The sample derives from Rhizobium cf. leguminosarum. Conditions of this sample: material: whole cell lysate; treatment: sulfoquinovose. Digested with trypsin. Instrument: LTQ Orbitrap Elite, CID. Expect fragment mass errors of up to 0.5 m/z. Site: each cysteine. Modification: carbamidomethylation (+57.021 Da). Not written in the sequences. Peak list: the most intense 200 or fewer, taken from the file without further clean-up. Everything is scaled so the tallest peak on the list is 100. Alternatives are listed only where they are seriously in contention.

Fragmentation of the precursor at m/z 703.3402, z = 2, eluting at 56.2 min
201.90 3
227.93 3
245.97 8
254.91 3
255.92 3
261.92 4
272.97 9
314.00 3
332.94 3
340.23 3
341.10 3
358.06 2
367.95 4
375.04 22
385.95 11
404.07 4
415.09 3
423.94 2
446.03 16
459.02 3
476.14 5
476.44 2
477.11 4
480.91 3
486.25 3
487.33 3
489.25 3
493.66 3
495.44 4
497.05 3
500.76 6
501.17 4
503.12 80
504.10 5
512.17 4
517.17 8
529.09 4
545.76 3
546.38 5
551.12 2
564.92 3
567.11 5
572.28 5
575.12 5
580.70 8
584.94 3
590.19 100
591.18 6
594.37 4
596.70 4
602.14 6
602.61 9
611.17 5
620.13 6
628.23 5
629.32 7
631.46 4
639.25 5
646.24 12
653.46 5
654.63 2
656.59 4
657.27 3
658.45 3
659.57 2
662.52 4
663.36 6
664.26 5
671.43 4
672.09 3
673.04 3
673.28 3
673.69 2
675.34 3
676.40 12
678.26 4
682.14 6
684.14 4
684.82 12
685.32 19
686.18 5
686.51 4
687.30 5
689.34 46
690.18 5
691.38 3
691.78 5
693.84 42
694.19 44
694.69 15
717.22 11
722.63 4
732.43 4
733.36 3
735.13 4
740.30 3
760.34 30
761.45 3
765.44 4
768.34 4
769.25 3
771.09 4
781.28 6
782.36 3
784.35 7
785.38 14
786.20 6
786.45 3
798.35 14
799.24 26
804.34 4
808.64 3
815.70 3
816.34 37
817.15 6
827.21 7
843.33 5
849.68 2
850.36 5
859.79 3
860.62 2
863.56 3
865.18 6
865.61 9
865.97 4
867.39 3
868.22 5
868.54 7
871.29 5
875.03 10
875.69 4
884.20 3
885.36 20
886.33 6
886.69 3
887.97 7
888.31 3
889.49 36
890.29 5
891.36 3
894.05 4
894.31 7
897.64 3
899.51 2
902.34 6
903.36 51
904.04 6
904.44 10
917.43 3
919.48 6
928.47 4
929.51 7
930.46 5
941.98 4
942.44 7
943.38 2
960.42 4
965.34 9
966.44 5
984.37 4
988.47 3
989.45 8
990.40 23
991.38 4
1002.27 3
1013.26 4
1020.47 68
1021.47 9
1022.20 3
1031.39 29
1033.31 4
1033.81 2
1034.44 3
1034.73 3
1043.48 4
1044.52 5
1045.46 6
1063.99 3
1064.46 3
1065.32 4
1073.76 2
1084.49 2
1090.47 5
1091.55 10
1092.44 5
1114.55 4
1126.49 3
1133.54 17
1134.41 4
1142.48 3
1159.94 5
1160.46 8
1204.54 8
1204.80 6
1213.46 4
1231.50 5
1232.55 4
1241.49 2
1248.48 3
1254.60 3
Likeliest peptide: SNAIMEAVSGAEAR - 0.99
Modified residues: none
Elemental formula: C56H96N18O22S
Calculated monoisotopic mass: 1404.6667 Da
Error: -0.6 ppm
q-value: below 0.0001
Precursor neutral mass: 1404.666 Da
Interpreted peaks: y2 = 245.97, y3 = 375.04, y5 = 503.12, y6 = 590.19, y7 = 689.34, y8 = 760.34, y9 = 889.49, y10 = 1020.47, y11 = 1133.54, y12 = 1204.54, b3 = 272.97, b5 = 517.17, b6 = 646.24, b7 = 717.22, b8 = 816.34, b9 = 903.36, b10 = 960.42, b11 = 1031.39, b12 = 1160.46, b13 = 1231.50, b6-H2O = 628.23, b8-H2O = 798.35, b8-NH3 = 799.24, b9-H2O = 885.36, b12-H2O = 1142.48, b13-H2O = 1213.46, parent-H2O²⁺ = 694.19, y5 M+1 = 504.10, y6 M+1 = 591.18, y7 M+1 = 690.18, y8 M+1 = 761.45, b8 M+1 = 817.15, y10 M+1 = 1021.47, y11 M+1 = 1134.41, b13 M+1 = 1232.55